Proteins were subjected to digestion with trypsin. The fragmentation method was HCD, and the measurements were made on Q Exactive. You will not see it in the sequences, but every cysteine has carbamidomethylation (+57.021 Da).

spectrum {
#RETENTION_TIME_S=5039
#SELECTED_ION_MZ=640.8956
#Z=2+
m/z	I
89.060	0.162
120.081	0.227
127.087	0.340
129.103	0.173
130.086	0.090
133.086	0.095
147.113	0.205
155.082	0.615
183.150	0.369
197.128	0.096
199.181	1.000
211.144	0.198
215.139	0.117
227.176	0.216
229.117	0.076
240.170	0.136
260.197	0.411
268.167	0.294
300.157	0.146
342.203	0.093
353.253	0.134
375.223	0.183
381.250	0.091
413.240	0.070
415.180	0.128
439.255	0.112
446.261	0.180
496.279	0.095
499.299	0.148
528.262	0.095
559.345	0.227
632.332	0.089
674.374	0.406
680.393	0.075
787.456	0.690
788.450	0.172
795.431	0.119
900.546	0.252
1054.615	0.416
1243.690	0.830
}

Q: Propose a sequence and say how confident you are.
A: LLGPIIDLADLK
Assignment confidence: 0.99

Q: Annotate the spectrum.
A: [(147.113, "y1"), (260.197, "y2"), (375.223, "y3"), (446.261, "y4"), (559.345, "y5"), (674.374, "y6"), (787.456, "y7"), (900.546, "y8"), (499.299, "y9++"), (1054.615, "y10"), (227.176, "b2"), (381.250, "b4"), (129.103, "y1-H2O"), (130.086, "y1-NH3"), (199.181, "a2"), (353.253, "a4"), (127.087, "int. GP-CO"), (155.082, "int. GP"), (183.150, "int. PI-CO"), (211.144, "int. PI"), (229.117, "int. ID"), (268.167, "int. LGP"), (300.157, "int. DLA"), (342.203, "int. IID"), (413.240, "int. IDLA"), (415.180, "int. DLAD"), (439.255, "int. PIID")]

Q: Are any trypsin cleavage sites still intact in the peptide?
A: None present.